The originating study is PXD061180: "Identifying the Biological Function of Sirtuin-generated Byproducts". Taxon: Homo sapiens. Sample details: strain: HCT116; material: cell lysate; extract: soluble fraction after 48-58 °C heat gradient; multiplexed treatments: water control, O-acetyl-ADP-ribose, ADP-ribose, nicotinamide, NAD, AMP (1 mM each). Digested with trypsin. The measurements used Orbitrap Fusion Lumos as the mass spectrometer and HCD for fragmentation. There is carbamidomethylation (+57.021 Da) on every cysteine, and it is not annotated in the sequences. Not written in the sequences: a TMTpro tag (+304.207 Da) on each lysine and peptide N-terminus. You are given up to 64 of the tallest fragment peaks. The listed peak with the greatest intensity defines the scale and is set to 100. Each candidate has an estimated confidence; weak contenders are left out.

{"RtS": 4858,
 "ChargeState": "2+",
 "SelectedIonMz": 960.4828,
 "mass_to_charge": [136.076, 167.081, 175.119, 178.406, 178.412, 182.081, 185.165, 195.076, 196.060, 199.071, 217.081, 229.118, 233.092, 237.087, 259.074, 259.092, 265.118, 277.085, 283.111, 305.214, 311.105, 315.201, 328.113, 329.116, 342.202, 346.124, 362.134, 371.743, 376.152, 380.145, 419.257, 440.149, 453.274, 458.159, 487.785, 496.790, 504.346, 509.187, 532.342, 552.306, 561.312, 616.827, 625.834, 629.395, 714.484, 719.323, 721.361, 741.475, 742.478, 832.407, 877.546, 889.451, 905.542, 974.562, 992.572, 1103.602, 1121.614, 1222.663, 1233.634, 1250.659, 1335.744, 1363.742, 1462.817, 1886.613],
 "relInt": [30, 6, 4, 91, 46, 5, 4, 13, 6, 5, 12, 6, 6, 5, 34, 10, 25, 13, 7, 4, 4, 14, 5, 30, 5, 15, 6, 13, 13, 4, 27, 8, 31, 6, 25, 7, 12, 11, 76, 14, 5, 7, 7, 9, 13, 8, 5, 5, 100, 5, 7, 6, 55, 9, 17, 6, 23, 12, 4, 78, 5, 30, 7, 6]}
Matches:
- NLPIYSEEIVEM[+15.9949]Y 99%
Mods: oxidation on M12
Elemental formula: C81[13C]7H135N15[15N]2O28S
Explained intensity: 69%
Protein: Myosin-9 (MYH9, P35579)
Position in protein: 126-138
Observed mass: 1918.951 Da
Peptide ends: one end was not made by the enzyme
Peak assignments: 182.081 (y1), 329.116 (y2), 458.159 (y3), 419.257 (b1), 532.342 (b2), 629.395 (b3), 742.478 (b4), 905.542 (b5), 992.572 (b6), 1121.614 (b7), 1250.659 (b8), 1363.742 (b9), 1462.817 (b10), 265.118 (y2-CH4SO), 311.105 (y2-H2O), 440.149 (y3-H2O), 974.562 (b6-H2O), 1103.602 (b7-H2O), 1233.634 (b8-NH3), 504.346 (a2), 714.484 (a4), 877.546 (a5), 1222.663 (a8), 1335.744 (a9), 199.071 (SE-H2O internal), 217.081 (SE internal), 229.118 (VE internal), 259.074 (EM[+15.9949]-H2O internal), 259.092 (EE internal), 277.085 (EM[+15.9949] internal), 328.113 (SEE-H2O internal), 342.202 (EIV internal), 346.124 (SEE internal), 362.134 (YSE-H2O internal), 376.152 (VEM[+15.9949] internal), 380.145 (YSE internal), 509.187 (YSEE internal), 719.323 (PIYSEE internal), 136.076 (Imm-Y), 305.214 (whole tag)